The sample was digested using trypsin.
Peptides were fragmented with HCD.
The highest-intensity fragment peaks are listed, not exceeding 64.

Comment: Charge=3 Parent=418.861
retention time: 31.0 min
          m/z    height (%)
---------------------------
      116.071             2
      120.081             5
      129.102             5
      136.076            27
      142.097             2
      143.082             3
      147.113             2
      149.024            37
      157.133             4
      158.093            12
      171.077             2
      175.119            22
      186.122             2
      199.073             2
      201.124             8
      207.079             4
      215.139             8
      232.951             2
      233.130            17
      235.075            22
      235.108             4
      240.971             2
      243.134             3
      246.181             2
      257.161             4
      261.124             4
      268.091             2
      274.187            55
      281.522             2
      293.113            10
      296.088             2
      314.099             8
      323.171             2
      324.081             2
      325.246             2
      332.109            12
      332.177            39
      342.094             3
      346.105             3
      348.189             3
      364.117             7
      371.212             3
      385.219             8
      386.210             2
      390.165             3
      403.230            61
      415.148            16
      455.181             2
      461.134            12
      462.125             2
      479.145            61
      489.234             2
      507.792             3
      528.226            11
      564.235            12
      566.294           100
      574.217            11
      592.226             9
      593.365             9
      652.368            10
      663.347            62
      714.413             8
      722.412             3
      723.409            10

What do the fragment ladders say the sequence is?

Precursor neutral mass is 1253.561 Da (m/z 418.861, charge state 3+).

With water plus a proton (19.018) as the starting point, the y ladder from the C-terminus reads:
y1 175.119: +156.101 = R
y2 274.187: +99.068 = V
y3 403.230: +129.043 = E
y4 566.294: +163.064 = Y
y5 663.347: +97.053 = P
Last y -> MH+ (whole peptide): 591.22 = a gap (residues unknown)

b ions in order from the N-terminus, measured from a proton (1.007):
b2 235.075: +234.068 = a gap that could be M(+15.99) + S
b3 364.117: +129.042 = E
b4 479.145: +115.028 = D
b5 592.226: +113.081 = L/I

Together the steps give <234.068>EDLPYEVR, with each open stretch written as its mass. Each L may be isoleucine.

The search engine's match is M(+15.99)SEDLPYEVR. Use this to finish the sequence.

- M(+15.99)S: calculated 234.067, observed 234.068
Its calculated mass is 1253.560 Da, and the precursor gives 1253.561.

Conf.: 99%
Peaks accounted for: 136.076 immonium Y, 158.093 y1-NH3, 171.077 b2-CH4SO, 175.119 y1, 207.079 a2, 233.130 internal-PY-CO, 235.075 b2, 257.161 y2-NH3, 261.124 internal-PY, 274.187 y2, 293.113 internal-YE, 314.099 internal-SED-H2O, 323.171 y5-H2O++, 332.109 internal-SED, 332.177 y5++, 346.105 b3-H2O, 364.117 b3, 385.219 y3-H2O, 390.165 internal-PYE, 403.230 y3, 415.148 b4-CH4SO, 461.134 b4-H2O, 479.145 b4, 489.234 internal-DLPY, 528.226 b5-CH4SO, 564.235 a5, 566.294 y4, 574.217 b5-H2O, 592.226 b5, 663.347 y5